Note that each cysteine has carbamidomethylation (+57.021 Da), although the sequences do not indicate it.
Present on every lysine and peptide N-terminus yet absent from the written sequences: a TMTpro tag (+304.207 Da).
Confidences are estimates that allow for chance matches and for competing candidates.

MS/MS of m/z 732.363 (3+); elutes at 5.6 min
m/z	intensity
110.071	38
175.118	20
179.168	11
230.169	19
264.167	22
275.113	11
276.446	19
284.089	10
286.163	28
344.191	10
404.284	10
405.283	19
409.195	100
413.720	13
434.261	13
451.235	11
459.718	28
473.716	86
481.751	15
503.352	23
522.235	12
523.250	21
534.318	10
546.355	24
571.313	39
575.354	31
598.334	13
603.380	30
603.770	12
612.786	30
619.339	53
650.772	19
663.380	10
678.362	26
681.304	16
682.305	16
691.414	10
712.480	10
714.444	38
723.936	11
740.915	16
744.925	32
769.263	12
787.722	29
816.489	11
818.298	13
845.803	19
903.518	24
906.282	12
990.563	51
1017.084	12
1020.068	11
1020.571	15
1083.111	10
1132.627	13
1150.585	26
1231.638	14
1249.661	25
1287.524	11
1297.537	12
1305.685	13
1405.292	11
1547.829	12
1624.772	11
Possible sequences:
#1 EHMDEVCSSQLLTSVR: 99%
Theoretical neutral mass: 2194.0683 Da
Share of listed intensity explained: 42%
Backbone bonds with an ion: 10 of 15
Taxon: Homo sapiens
Order taken from the database: M3-D4, Q10-L11, L12-V15
Marked peaks: [(110.071, "immonium H"), (175.118, "y1"), (286.163, "b2²⁺"), (344.191, "y3-NH3"), (409.195, "b4²⁺"), (434.261, "b1"), (473.716, "b5²⁺"), (523.250, "b6²⁺"), (571.313, "b2"), (575.354, "y5"), (681.304, "b9-H2O²⁺"), (816.489, "y7"), (903.518, "y8"), (990.563, "y9"), (1150.585, "y10"), (1231.638, "y11-H2O"), (1249.661, "y11"), (1624.772, "y14")]

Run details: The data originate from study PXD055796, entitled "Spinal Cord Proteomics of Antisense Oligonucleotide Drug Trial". The sample was obtained from Homo sapiens. Sample conditions: run type: fraction series; material: spinal cord tissue; extract: high-pH reversed-phase peptide fraction; fraction: 56. Cleavage enzyme: trypsin. Mass spectrometer: Orbitrap Astral. Fragmentation method: HCD.